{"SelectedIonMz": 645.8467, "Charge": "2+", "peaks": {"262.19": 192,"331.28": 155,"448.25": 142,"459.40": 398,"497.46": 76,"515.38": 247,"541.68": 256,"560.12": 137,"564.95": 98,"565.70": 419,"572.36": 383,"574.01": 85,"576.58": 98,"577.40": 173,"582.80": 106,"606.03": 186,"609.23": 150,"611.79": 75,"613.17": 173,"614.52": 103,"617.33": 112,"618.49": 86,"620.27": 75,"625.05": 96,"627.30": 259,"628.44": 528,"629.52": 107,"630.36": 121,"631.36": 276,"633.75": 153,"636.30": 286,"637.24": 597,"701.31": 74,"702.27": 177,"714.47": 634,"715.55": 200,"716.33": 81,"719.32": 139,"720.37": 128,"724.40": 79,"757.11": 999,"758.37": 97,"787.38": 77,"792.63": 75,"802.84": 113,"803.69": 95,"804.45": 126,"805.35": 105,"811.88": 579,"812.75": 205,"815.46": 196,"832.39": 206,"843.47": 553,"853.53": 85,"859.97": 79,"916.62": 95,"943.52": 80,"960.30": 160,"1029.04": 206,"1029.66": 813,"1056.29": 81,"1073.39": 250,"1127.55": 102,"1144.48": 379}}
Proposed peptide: FNWEAALQLAK
Match confidence: almost certain
PTMs: none | Elemental formula: C61H91N15O16 | Calculated monoisotopic mass: 1289.6768 Da | Mass error: +1.6 ppm | Share of listed intensity explained: 48% | Observed mass: 1289.679 Da | Residues the ladder does not order: F1-N2
Annotation:
- b2, 262.19
- y3, 331.28
- b3, 448.25
- y4, 459.40
- y9++, 515.38
- b4-NH3, 560.12
- y5, 572.36
- b4, 577.40
- a5, 620.27
- b5-H2O, 630.36
- p-H2O++, 637.24
- b6-H2O, 701.31
- b6-NH3, 702.27
- y7, 714.47
- y7 isotope, 715.55
- b6, 719.32
- b7-NH3, 815.46
- b7, 832.39
- y8, 843.47
- b8-NH3, 943.52
- b8, 960.30
- y9, 1029.66
- b9, 1073.39
- b10-NH3, 1127.55
- b10, 1144.48

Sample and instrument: Organisms in this study: Bathymodiolus thermophilus and Bathymodiolus azoricus. Experimental condition: material: gill tissue. The enzyme used for digestion was trypsin. Expect fragment mass errors of up to 0.5 m/z.